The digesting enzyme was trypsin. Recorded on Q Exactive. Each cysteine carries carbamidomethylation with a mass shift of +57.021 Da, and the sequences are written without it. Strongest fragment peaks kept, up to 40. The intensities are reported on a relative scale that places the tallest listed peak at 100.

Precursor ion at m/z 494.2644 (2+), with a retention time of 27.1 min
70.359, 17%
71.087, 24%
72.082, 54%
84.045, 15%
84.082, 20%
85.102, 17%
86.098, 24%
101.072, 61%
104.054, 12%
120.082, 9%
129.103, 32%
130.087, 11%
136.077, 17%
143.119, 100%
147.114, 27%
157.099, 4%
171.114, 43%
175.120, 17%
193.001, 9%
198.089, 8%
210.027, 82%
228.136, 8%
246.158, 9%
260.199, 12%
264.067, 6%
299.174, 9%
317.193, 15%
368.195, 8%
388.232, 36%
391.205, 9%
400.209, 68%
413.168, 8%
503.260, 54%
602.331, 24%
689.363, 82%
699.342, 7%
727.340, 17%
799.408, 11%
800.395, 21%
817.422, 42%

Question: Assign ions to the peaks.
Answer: imm. V = 72.08, imm. Q-NH3 = 84.05, imm. Q = 101.07, a2 = 143.12, b2 = 171.11, y1 = 175.12, int(VQ) = 228.14, y2 = 246.16, b3 = 299.17, y3 = 317.19, b4-H2O = 368.20, y4 = 388.23, y8-H2O++ = 400.21, y5 = 503.26, y6 = 602.33, y7 = 689.36, y8-H2O = 799.41, y8-NH3 = 800.40, y8 = 817.42

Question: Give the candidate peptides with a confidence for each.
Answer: {"AVQSVDAAAR": "secure"}

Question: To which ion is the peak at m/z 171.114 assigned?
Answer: Ion b2 is the peak at m/z 171.114: the first 2 residues (AV), charge 1+.

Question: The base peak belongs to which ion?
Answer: Ion a2 is the peak at m/z 143.119: the first 2 residues (AV), charge 1+, minus CO.

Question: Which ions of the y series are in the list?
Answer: y1, y2, y3, y4, y5, y6, y7 and y8.

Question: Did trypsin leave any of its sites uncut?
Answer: No missed sites.